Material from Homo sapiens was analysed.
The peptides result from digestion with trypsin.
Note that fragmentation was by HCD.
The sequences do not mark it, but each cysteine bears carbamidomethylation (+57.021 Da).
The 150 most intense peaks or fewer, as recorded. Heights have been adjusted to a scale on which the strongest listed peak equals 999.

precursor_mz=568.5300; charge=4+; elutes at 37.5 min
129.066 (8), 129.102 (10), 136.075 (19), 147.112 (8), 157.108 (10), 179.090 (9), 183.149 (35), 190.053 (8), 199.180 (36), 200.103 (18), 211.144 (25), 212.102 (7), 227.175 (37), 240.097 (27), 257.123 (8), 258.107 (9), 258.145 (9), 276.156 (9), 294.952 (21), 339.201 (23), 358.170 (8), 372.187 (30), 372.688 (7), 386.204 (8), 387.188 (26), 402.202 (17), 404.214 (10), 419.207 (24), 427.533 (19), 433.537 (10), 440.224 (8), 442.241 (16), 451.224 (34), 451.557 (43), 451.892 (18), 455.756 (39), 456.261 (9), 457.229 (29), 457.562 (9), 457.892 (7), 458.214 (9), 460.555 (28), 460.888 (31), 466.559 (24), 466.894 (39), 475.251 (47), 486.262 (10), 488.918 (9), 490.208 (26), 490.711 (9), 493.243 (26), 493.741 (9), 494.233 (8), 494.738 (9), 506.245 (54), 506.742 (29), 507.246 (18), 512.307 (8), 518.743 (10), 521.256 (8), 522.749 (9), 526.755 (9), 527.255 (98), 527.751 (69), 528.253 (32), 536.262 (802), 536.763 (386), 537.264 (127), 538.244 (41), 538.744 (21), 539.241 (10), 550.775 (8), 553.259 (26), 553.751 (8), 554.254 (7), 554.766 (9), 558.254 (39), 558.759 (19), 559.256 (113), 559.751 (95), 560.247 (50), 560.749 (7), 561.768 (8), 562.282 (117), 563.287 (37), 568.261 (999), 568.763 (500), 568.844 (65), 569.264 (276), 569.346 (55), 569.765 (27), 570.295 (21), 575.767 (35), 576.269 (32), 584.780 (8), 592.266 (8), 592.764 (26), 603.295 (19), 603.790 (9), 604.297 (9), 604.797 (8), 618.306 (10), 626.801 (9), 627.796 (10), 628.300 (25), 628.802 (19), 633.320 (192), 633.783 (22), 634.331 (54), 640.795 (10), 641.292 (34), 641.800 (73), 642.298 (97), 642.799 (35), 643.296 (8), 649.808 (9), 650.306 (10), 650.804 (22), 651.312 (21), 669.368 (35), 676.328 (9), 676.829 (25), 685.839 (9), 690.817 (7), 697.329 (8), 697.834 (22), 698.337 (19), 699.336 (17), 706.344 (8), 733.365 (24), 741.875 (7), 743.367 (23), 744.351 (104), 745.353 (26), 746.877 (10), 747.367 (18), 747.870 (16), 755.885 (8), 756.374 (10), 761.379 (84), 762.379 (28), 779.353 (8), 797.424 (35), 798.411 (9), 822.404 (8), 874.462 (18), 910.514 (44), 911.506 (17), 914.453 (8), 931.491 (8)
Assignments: y1-H2O 129.102, imm Y 136.075, y1 147.112, b2-NH3 240.097, b2 257.123, y2-H2O 258.145, y2 276.156, int(PLQ) 339.201, int(QASA) 358.170, y7-H2O++ 372.187, y7-H2O++ isotope 372.688, y3-H2O 386.204, y3-NH3 387.188, y3 404.214, b11+++ 466.559, b11+++ isotope 466.894, y4 475.251, y9++ 486.262, y5 562.282, y5 isotope 563.287, b9-H2O++ 592.266, b9-NH3++ 592.764, y6 633.320, b10-H2O++ 641.800, b10-NH3++ 642.298, b10-NH3++ isotope 642.799, b10-NH3++ 2nd isotope 643.296, b10++ 650.804, b10++ isotope 651.312, b11-NH3++ 690.817, y7-H2O 743.367, y7-NH3 744.351, y7-NH3 isotope 745.353, b12-H2O++ 746.877, b12-NH3++ 747.367, b12-NH3++ isotope 747.870, y7 761.379, y7 isotope 762.379, y8 874.462
Possible peptides:
* QQQEHQKYMVPLQASAQEK 90%
Molecular formula: C97H155N29O32S | Monoisotopic mass: 2270.1114 Da | Error: -9.0 ppm | Intensity explained: 19% | Backbone bonds with an ion: 10 of 18 | Protein's organism: Homo sapiens